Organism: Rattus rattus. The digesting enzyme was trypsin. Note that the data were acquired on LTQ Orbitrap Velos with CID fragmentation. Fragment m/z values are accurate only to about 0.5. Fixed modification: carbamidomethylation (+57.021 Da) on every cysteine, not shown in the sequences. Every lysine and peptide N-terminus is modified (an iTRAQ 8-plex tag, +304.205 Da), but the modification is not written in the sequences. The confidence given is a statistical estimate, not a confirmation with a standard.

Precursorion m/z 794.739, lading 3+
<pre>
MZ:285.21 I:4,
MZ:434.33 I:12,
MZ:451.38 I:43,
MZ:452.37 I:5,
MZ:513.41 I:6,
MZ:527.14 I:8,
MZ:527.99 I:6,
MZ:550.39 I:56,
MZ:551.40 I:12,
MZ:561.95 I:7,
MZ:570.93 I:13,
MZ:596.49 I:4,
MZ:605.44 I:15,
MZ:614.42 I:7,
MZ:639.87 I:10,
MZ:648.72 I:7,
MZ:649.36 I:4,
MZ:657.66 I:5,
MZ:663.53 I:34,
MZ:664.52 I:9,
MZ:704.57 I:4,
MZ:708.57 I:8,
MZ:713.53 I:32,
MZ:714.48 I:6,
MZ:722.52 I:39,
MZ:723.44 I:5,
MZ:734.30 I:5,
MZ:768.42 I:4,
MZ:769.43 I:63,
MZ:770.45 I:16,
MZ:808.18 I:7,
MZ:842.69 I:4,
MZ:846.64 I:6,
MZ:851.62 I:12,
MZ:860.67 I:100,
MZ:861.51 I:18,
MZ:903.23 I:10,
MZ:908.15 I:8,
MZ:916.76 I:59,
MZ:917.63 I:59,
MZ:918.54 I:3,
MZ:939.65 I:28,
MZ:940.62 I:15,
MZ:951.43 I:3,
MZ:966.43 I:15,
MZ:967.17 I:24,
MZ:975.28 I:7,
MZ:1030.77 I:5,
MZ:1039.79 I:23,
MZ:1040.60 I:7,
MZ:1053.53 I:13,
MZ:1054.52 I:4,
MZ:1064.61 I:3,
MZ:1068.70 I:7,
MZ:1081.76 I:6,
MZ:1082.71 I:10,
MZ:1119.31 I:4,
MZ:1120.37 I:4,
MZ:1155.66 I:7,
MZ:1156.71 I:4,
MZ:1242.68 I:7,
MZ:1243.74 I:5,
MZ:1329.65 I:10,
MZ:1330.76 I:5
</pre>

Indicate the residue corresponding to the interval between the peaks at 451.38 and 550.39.
The interval measures 99.01 and matches valine (V), residue mass 99.07.

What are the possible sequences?
EGYDFHSSSEFEIVK [confident, 99%]

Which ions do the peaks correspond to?
434.33: b1 | 451.38: y1 | 452.37: y1 13C | 527.14: b6++ | 550.39: y2 | 551.40: y2 13C | 561.95: b7-H2O++ | 570.93: b7++ | 605.44: b8-H2O++ | 614.42: b8++ | 663.53: y3 | 664.52: y3 13C | 713.53: b10-H2O++ | 722.52: b10++ | 769.43: b4 | 770.45: b4 13C | 851.62: b12-H2O++ | 860.67: b12++ | 916.76: b13++ | 939.65: y5 | 940.62: y5 13C | 975.28: y14++ | 1053.53: b6 | 1054.52: b6 13C | 1068.70: y6 | 1155.66: y7 | 1156.71: y7 13C | 1242.68: y8 | 1243.74: y8 13C | 1329.65: y9 | 1330.76: y9 13C

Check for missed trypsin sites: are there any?
There are none.